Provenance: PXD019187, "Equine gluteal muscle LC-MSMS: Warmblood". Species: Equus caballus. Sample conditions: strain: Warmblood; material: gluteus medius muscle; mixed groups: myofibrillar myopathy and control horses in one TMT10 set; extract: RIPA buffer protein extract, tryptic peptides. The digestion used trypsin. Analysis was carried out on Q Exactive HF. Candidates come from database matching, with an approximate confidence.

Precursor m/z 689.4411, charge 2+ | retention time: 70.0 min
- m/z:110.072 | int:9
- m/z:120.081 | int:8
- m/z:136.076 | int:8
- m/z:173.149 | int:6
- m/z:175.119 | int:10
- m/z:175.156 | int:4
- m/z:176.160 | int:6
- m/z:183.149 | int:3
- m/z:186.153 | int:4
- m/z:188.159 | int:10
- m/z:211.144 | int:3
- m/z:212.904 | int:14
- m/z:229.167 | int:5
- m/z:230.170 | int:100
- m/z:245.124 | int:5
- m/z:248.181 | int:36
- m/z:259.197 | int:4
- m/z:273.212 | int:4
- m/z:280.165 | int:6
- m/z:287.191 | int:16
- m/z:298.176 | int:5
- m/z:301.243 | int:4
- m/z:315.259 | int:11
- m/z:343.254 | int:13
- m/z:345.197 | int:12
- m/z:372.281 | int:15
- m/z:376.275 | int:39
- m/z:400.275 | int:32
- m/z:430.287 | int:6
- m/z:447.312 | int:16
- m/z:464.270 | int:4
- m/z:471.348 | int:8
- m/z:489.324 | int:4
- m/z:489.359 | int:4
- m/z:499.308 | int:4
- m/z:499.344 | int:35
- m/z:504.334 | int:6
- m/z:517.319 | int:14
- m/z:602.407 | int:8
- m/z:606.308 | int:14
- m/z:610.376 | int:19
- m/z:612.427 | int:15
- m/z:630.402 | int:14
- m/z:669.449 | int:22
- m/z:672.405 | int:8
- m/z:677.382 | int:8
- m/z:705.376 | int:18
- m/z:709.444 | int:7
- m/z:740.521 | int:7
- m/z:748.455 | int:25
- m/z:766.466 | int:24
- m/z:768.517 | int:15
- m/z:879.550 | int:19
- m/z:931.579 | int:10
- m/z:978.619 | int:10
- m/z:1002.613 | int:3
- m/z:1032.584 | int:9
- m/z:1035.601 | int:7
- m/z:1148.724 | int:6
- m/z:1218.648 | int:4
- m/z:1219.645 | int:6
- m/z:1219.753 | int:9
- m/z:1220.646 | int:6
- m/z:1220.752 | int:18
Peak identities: y1 +K[TMT6plex] (376.275) | y2 +A (447.312) | y3 +Y (610.376) | y4 +V (709.444) | y5 +G (766.466) | y6 +L (879.550) | y7 +V (978.619) | b1 +[TMT6plex]-G (287.191) | b2 +L (400.275) | b3 +V (499.344) | b4 +L (612.427) | b5 +G (669.449) | b6 +V (768.517) | b7 +Y (931.579) | b8 +A (1002.613) | y2-NH3 (430.287) | a1 (259.197) | a2 (372.281) | a3 (471.348) | a6 (740.521) | imm(Y) (136.076) | whole tag (230.170)
Candidates:
  [TMT6plex]-GLVLGVYAK[TMT6plex] (prob. 99%)
Modifications: a TMT 6/10/11-plex tag on the N-terminus and a TMT 6/10/11-plex tag on K9
Molecular formula: C60[13C]8H114N12[15N]2O15
Monoisotopic mass: 1376.8797 Da
Explained intensity: 54%
Bond coverage: 8 of 8
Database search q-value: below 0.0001
Species: Equus caballus
Measured neutral mass: 1376.868 Da
Order not fixed by the main ion series: none
Another precursor seems to contribute: [TMT6plex]-LSSLPFQK[TMT6plex], 2+, precursor 689.42. Ions: y2 (504.334) | b3 (517.319) | b4 (630.402) | y4 (748.455) | y7 (1035.601)